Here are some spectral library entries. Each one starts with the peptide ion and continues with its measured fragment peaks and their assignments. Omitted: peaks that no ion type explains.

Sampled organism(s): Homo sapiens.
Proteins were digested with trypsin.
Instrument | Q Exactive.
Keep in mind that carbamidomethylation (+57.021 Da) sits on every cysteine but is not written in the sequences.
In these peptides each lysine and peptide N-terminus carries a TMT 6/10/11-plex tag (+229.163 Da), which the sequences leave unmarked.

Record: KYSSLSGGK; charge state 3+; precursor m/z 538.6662
136.076:7 immonium Y
230.170:100 whole tag
294.217:6 b1^2+
376.275:22 y1
462.781:5 b4^2+
490.318:10 y3
577.350:19 y4
587.427:8 b1
690.430:4 y5
777.470:5 y6
809.528:10 a3
837.524:14 b3
864.499:7 y7
896.559:24 a4
924.552:3 b4
Confidence: 99%

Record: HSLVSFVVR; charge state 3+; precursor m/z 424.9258
110.072:12 immonium H
120.081:34 immonium F
158.093:11 y1-NH3
171.149:8 internal VV-CO
175.119:47 y1
199.144:6 internal VV
207.113:29 internal SF-CO
230.170:34 whole tag
235.107:27 internal SF
247.143:4 internal FV
257.161:22 y2-NH3
274.187:10 y2
284.176:1 b3^2+
316.165:9 internal VSF-H2O
334.175:15 internal VSF
339.234:27 a1
356.228:7 y3-NH3
367.229:63 b1
373.256:20 y3
433.244:1 internal VSFV
436.251:25 b2-H2O
454.261:100 b2
520.324:16 y4
539.351:37 a3
549.334:10 b3-H2O
567.346:23 b3
589.346:2 y5-H2O
607.356:51 y5
666.419:1 b4
706.423:15 y6
735.436:2 b5-H2O
Confidence: 99%